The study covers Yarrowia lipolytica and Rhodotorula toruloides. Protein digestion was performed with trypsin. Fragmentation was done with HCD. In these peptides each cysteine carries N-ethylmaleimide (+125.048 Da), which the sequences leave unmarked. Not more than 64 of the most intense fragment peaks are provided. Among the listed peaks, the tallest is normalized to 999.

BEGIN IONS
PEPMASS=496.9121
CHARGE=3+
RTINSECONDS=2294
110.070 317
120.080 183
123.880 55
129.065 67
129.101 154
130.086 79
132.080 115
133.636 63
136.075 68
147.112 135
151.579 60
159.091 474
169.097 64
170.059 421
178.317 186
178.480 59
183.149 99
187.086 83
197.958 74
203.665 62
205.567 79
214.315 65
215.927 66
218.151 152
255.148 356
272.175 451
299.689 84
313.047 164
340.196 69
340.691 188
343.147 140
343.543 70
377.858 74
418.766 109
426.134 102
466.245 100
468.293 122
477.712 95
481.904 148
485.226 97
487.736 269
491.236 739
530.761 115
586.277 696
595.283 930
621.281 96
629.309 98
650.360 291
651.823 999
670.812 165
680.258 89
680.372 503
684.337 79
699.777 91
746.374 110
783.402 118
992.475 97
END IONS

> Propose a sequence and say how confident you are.
- WLEENHPDLHAK, 0.99

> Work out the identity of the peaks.
imm H	110.070
y1-H2O	129.101
y1-NH3	130.086
y1	147.112
imm W	159.091
y2	218.151
a2	272.175
y6 2+	340.691
y8 2+	466.245
y4	468.293
precursor-NH3 3+	491.236
y9 2+	530.761
y10-H2O 2+	586.277
y10 2+	595.283
y11 2+	651.823
y6	680.372

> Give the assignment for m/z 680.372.
What appears at m/z 680.372 is y6, namely the last 6 residues (PDLHAK), charge 1+.

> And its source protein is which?
Translation machinery-associated protein 22 (RHTO0S_02e07734g, A0A061AIA5, Rhodotorula toruloides), residues 45 to 56 (not unique: other genes encoding it, 3).

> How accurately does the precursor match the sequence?
Calc. m/z 496.9125, error -0.8 ppm.

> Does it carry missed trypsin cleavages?
Count: 0.